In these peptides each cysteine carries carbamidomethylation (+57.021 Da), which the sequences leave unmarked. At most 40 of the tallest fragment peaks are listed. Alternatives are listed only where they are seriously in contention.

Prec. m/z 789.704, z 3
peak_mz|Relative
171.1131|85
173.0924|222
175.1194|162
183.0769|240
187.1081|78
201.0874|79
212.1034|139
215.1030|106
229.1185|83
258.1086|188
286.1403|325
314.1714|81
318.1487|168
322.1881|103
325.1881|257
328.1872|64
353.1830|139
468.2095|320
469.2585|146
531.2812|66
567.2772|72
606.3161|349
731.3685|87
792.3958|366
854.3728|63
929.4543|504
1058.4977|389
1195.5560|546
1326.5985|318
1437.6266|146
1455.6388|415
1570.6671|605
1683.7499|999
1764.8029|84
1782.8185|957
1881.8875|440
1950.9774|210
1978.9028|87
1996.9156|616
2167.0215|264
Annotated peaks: 1683.7499 (y12), 1782.8185 (y13), 1996.9156 (y15), 1570.6671 (y11), 1195.5560 (y8), 929.4543 (y6), 1881.8875 (y14), 1455.6388 (y10), 1058.4977 (y7), 792.3958 (y5), 606.3161 (y4), 286.1403 (int(GLD)), 468.2095 (b5-H2O), 1326.5985 (y9), 2167.0215 (y17), 183.0769 (b2-H2O), 173.0924 (a2), 258.1086 (b3), 175.1194 (y1), 1437.6266 (y10-H2O), 469.2585 (y3), 353.1830 (b4-H2O), 215.1030 (int(DV)), 322.1881 (y2), 1978.9028 (y15-H2O), 171.1131 (int(GL)), 1764.8029 (y13-H2O), 229.1185 (int(LD)), 314.1714 (int(DVV)), 201.0874 (b2), 187.1081 (int(DV-CO)), 567.2772 (b6-H2O), 328.1872 (int(LDV))
Top hit: EAGLDVVLDEMHEHWHFFR (firm, 99%)
Calculated mass: 2366.0902 Da
Intensity explained: 91%
Backbone bonds with an ion: 17 of 18
Precursor neutral mass: 2366.090 Da
Order not fixed by the main ion series: E1-A2

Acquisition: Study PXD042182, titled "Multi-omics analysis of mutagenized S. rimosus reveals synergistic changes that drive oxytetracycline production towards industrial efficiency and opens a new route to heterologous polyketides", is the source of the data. The origin of the sample is Streptomyces rimosus subsp. rimosus. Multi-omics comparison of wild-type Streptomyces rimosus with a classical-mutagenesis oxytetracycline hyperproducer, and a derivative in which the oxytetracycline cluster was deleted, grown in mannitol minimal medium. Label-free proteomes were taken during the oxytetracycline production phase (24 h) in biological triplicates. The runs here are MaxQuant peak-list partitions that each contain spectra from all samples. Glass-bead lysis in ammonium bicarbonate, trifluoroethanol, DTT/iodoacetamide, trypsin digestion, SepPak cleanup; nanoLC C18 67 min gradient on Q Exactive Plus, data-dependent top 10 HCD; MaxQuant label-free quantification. Sample conditions: material: cells. Protein cleavage by trypsin. Where isotope peaks gave a fragment's charge, it was converted to its singly charged m/z.